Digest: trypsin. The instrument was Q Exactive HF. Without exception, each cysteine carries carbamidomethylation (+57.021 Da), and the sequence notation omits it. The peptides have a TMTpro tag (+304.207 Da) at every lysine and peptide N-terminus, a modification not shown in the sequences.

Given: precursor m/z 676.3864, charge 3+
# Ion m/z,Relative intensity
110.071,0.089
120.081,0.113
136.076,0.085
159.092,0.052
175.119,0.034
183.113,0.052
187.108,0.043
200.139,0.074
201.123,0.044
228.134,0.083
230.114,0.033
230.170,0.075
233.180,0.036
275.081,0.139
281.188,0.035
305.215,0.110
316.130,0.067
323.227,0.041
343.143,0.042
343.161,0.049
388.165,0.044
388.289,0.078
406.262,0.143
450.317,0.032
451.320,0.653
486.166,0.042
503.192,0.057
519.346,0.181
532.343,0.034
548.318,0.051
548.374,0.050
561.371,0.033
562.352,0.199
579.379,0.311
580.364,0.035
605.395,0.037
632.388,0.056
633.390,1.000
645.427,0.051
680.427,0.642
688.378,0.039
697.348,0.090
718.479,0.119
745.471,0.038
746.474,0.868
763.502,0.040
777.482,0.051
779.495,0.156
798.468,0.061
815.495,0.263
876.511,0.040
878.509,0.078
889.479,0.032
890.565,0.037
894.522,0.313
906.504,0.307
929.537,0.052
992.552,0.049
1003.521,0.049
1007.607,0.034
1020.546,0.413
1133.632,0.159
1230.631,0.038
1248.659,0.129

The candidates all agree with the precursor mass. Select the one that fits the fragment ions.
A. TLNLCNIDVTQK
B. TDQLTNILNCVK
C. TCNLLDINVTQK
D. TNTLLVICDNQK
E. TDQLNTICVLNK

Candidate A. A count of matched b and y ions gives 14 for A, 2 for B, 7 for C, 3 for D and 2 for E.

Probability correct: 0.99
Annotation:
451.320,y1
579.379,y2
680.427,y3
779.495,y4
894.522,y5
1007.607,y6
406.262,b1
519.346,b2
633.390,b3
746.474,b4
906.504,b5
1020.546,b6
1133.632,b7
1248.659,b8
561.371,y2-H2O
562.352,y2-NH3
876.511,y5-H2O
889.479,b5-NH3
1003.521,b6-NH3
605.395,a3
718.479,a4
878.509,a5
992.552,a6
183.113,VT-H2O internal
200.139,LN-CO internal
201.123,VT internal
228.134,LN internal
230.114,TQ internal
275.081,CN internal
343.161,NID internal
388.165,NLC internal
503.192,CNID internal
305.215,cleaved tag